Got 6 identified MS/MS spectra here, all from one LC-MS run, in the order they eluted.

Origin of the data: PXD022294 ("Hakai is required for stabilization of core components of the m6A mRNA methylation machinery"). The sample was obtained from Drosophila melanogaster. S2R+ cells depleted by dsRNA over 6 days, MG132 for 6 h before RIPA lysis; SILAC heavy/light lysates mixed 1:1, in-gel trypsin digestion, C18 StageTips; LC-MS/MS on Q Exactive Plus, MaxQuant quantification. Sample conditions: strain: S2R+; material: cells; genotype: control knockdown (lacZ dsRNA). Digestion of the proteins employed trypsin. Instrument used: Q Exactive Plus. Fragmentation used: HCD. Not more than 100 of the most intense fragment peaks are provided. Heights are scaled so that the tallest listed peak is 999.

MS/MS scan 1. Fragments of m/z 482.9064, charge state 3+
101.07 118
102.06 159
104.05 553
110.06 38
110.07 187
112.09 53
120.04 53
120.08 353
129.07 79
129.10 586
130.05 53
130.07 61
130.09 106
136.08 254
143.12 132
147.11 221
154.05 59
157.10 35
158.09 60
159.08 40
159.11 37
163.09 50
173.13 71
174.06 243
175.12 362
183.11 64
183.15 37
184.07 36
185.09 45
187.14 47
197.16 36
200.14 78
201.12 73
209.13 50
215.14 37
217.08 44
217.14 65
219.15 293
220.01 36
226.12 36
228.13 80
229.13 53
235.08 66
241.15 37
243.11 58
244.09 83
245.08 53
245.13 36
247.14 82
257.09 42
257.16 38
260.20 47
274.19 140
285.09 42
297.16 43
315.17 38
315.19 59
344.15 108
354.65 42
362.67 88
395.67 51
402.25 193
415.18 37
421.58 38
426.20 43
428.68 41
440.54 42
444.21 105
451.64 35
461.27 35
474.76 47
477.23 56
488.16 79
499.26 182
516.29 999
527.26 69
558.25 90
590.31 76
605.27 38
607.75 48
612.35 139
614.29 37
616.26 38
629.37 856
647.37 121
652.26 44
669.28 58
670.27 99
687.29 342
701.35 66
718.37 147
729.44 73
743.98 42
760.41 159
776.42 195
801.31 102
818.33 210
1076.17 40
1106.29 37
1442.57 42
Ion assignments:
m/z 175.12: y1
m/z 274.19: y2
m/z 402.25: y3
m/z 516.29: y4
m/z 629.37: y5
m/z 315.19: y5^2
m/z 760.41: y6
m/z 200.14: b2
m/z 315.17: b3
m/z 444.21: b4
m/z 558.25: b5
m/z 687.29: b6
m/z 344.15: b6^2
m/z 818.33: b7
m/z 158.09: y1-NH3
m/z 257.16: y2-NH3
m/z 499.26: y4-NH3
m/z 612.35: y5-NH3
m/z 183.11: b2-NH3
m/z 297.16: b3-H2O
m/z 426.20: b4-H2O
m/z 669.28: b6-H2O
m/z 670.27: b6-NH3
m/z 801.31: b7-NH3
m/z 477.23: precursor-NH3^3
m/z 217.08: int(DE-CO)
m/z 217.14: int(ML-CO)
m/z 228.13: int(LN)
m/z 243.11: int(NQ)
m/z 244.09: int(EN)
m/z 245.08: int(DE)
m/z 245.13: int(ML)
m/z 488.16: int(DENE)
m/z 101.07: imm Q
m/z 102.06: imm E
m/z 104.05: imm M
m/z 112.09: imm R-NH3
Shortlist:
- AKDENEMLNQVR	98%
Molecular formula: C58H99N19O22S
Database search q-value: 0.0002

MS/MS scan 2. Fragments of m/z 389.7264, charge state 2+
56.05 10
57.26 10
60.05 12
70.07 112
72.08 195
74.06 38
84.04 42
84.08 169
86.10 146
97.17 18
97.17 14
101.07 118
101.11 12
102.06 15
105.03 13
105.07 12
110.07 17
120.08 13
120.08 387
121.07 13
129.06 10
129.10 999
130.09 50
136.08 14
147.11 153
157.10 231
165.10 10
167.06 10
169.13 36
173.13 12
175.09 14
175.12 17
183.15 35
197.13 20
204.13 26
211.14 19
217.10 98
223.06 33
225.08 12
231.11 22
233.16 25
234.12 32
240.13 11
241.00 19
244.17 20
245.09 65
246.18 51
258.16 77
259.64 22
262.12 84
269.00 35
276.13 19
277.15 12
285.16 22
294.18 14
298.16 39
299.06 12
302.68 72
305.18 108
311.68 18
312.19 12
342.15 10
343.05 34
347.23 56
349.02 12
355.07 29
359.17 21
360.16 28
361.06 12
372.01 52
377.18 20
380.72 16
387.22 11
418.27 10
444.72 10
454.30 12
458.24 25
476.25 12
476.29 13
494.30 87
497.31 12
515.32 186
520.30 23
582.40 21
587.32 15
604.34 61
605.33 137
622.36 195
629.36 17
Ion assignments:
m/z 147.11: y1
m/z 246.18: y2
m/z 347.23: y3
m/z 494.30: y4
m/z 622.36: y5
m/z 311.68: y5^2
m/z 157.10: b2
m/z 285.16: b3
m/z 130.09: y1-NH3
m/z 476.29: y4-H2O
m/z 604.34: y5-H2O
m/z 605.33: y5-NH3
m/z 302.68: y5-H2O^2
m/z 129.10: a2
m/z 380.72: precursor-H2O^2
m/z 276.13: int(QF)
m/z 377.18: int(QFT)
m/z 476.25: int(VQFT)
m/z 72.08: imm V
m/z 74.06: imm T
m/z 84.04: imm Q-NH3
m/z 84.08: imm K-NH3
m/z 101.07: imm Q
m/z 101.11: imm K
m/z 120.08: imm F
Shortlist:
- GVQFTVK	98%
Molecular formula: C36H59N9O10
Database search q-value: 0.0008
Probable second peptide in the scan: FNPITGK, charge 2, m/z 388.72; its peaks: y2 204.13, b2 262.12, y3 305.18, b3 359.17, y4 418.27, y5 515.32, y6 629.36

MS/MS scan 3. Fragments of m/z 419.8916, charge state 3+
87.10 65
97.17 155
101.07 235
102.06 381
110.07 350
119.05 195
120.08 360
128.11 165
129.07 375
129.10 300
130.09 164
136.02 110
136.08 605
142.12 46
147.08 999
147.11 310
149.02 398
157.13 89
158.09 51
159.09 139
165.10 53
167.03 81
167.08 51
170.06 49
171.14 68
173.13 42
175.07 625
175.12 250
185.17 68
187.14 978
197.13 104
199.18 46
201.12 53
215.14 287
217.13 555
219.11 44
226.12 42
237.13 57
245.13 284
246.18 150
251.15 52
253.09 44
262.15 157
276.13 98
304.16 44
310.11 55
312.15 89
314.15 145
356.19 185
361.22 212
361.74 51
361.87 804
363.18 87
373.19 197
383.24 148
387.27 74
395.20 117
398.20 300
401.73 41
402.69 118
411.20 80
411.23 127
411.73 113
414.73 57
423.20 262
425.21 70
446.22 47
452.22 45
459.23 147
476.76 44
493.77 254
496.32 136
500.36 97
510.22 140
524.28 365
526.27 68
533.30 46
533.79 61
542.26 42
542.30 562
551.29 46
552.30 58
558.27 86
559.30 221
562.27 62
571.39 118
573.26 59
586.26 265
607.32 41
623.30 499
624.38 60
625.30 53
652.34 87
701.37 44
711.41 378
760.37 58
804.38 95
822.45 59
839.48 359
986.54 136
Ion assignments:
m/z 147.11: y1
m/z 246.18: y2
m/z 383.24: y3
m/z 496.32: y4
m/z 624.38: y5
m/z 711.41: y6
m/z 839.48: y7
m/z 986.54: y8
m/z 493.77: y8^2
m/z 542.30: y9^2
m/z 361.87: y9^3
m/z 175.07: b2
m/z 129.10: y1-H2O
m/z 130.09: y1-NH3
m/z 822.45: y7-NH3
m/z 411.23: y7-H2O^2
m/z 411.73: y7-NH3^2
m/z 533.30: y9-H2O^2
m/z 533.79: y9-NH3^2
m/z 147.08: a2
m/z 373.19: int(PFQ)
m/z 701.37: int(PFQSQL)
m/z 101.07: imm Q
m/z 110.07: imm H
m/z 120.08: imm F
Shortlist:
- SSPFQSQLHVK	99%
Molecular formula: C56H88N16O17
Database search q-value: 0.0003

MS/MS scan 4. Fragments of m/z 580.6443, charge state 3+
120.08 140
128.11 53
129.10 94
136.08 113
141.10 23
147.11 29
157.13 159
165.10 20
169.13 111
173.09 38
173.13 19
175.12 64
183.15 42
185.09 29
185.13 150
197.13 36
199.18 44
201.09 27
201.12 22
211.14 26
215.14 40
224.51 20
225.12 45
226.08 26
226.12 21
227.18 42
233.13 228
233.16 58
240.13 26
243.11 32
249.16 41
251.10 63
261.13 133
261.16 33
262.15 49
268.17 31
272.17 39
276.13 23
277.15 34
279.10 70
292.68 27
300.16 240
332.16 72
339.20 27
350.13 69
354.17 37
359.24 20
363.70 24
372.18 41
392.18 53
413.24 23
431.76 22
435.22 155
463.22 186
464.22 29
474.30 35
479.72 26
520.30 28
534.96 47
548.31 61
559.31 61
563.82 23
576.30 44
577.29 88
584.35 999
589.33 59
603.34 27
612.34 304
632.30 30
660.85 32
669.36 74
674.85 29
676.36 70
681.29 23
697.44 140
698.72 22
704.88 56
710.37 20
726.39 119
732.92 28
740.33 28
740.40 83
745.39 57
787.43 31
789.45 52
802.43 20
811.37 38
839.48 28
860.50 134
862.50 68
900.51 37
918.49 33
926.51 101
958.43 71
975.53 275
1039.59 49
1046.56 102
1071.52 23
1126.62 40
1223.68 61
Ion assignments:
m/z 175.12: y1
m/z 262.15: y2
m/z 474.30: y4
m/z 589.33: y5
m/z 726.39: y6
m/z 363.70: y6^2
m/z 839.48: y7
m/z 926.51: y8
m/z 1039.59: y9
m/z 520.30: y9^2
m/z 1126.62: y10
m/z 563.82: y10^2
m/z 1223.68: y11
m/z 612.34: y11^2
m/z 669.36: y12^2
m/z 704.88: y13^2
m/z 740.40: y14^2
m/z 261.13: b2
m/z 332.16: b3
m/z 576.30: b11^2
m/z 603.34: y11-H2O^2
m/z 660.85: y12-NH3^2
m/z 197.13: b2-CH4SO
m/z 268.17: b3-CH4SO
m/z 339.20: b4-CH4SO
m/z 233.13: a2
m/z 559.31: precursor-CH4SO^3
Shortlist:
- M[Oxidation]LAANPSLSLHDVISR	99%
Molecular formula: C74H126N22O24S
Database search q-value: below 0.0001
Probable second peptide in the scan: LADYIPQLAR, charge 2, m/z 580.33; its peaks: b2 185.13, b3 300.16, y3 359.24, b4 463.22, y5 584.35, y6 697.44, y7 860.50, y8 975.53, y9 1046.56

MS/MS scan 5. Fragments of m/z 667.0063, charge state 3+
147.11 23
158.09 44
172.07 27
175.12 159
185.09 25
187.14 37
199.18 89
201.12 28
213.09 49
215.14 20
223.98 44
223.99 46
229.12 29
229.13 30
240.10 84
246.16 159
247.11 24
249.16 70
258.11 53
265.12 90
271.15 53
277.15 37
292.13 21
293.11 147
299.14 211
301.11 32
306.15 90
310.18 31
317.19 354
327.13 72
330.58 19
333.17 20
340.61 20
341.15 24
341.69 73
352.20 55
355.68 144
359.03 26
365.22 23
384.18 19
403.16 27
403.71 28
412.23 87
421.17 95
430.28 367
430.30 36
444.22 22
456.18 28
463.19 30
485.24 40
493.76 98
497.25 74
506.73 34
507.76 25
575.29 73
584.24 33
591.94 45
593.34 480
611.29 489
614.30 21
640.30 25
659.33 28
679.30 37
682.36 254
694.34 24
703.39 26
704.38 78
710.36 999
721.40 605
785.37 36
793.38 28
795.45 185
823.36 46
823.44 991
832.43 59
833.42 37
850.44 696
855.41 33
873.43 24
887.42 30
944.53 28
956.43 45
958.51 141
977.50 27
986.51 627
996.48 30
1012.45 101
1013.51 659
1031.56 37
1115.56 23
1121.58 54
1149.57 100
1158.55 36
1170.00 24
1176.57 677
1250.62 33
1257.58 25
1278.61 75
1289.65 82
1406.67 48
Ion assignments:
m/z 175.12: y1
m/z 246.16: y2
m/z 317.19: y3
m/z 430.28: y4
m/z 593.34: y5
m/z 721.40: y6
m/z 850.44: y7
m/z 1013.51: y8
m/z 1176.57: y9
m/z 1289.65: y10
m/z 271.15: b2
m/z 497.25: b4
m/z 611.29: b5
m/z 306.15: b5^2
m/z 710.36: b6
m/z 355.68: b6^2
m/z 823.44: b7
m/z 412.23: b7^2
m/z 986.51: b8
m/z 493.76: b8^2
m/z 1149.57: b9
m/z 575.29: b9^2
m/z 1278.61: b10
m/z 1406.67: b11
m/z 785.37: b12^2
m/z 158.09: y1-NH3
m/z 229.13: y2-NH3
m/z 704.38: y6-NH3
m/z 832.43: y7-H2O
m/z 833.42: y7-NH3
m/z 996.48: y8-NH3
m/z 1158.55: y9-H2O
m/z 403.71: b7-NH3^2
m/z 485.24: b8-NH3^2
m/z 682.36: a6
m/z 795.45: a7
m/z 958.51: a8
m/z 1121.58: a9
m/z 1250.62: a10
m/z 240.10: int(EQ-H2O)
m/z 249.16: int(LY-CO)
m/z 258.11: int(EQ)
m/z 265.12: int(YE-CO)
m/z 277.15: int(LY)
m/z 292.13: int(QY)
m/z 293.11: int(YE)
m/z 299.14: int(YY-CO)
m/z 327.13: int(YY)
m/z 341.15: int(NPE)
m/z 403.16: int(YEQ-H2O)
m/z 421.17: int(YEQ)
m/z 456.18: int(YYE)
m/z 584.24: int(YYEQ)
Shortlist:
- RNPENVLYYEQYIAAR	99%
Molecular formula: C90H135N25O27
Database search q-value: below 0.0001

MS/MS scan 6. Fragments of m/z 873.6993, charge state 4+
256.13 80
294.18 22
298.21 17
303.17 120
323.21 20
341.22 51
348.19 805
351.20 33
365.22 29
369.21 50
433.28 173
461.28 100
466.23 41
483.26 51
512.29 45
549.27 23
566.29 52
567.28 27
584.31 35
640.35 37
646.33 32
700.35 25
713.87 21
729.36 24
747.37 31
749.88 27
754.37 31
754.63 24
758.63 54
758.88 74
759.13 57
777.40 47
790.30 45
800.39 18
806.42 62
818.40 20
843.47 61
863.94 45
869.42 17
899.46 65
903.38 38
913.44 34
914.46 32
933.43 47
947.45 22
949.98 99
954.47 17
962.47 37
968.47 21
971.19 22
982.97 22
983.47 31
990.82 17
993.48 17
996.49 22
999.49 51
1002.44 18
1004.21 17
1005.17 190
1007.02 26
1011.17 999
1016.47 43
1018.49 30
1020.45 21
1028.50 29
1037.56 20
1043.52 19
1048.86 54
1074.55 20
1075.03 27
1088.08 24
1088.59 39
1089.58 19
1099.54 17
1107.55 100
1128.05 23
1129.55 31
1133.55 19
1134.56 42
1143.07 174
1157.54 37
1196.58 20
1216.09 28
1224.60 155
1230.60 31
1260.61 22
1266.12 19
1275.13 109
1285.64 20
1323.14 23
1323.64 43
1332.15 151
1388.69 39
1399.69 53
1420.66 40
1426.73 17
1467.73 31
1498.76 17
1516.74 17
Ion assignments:
m/z 294.18: y2
m/z 365.22: y3
m/z 512.29: y4
m/z 640.35: y5
m/z 777.40: y6
m/z 914.46: y7
m/z 1028.50: y8
m/z 1157.54: y9
m/z 1285.64: y10
m/z 1399.69: y11
m/z 700.35: y11^2
m/z 1498.76: y12
m/z 749.88: y12^2
m/z 806.42: y13^2
m/z 863.94: y14^2
m/z 899.46: y15^2
m/z 949.98: y16^2
m/z 1107.55: y19^2
m/z 1143.07: y20^2
m/z 1224.60: y21^2
m/z 1275.13: y22^2
m/z 1332.15: y23^2
m/z 1388.69: y24^2
m/z 1467.73: y26^2
m/z 1011.17: y27^3
m/z 1048.86: y28^3
m/z 348.19: b3
m/z 461.28: b4
m/z 1426.73: b26^2
m/z 1134.56: y20-NH3^2
m/z 1216.09: y21-NH3^2
m/z 1266.12: y22-H2O^2
m/z 1323.14: y23-H2O^2
m/z 1323.64: y23-NH3^2
m/z 433.28: a4
m/z 256.13: int(PGT)
m/z 298.21: int(ALI)
m/z 369.21: int(IPGT)
m/z 483.26: int(PGTLN)
m/z 584.31: int(PGTLNT)
Shortlist:
- YALIPGTLNTYADSLTADLVNKENHHQFAFK	99%
Molecular formula: C159H239N41O48
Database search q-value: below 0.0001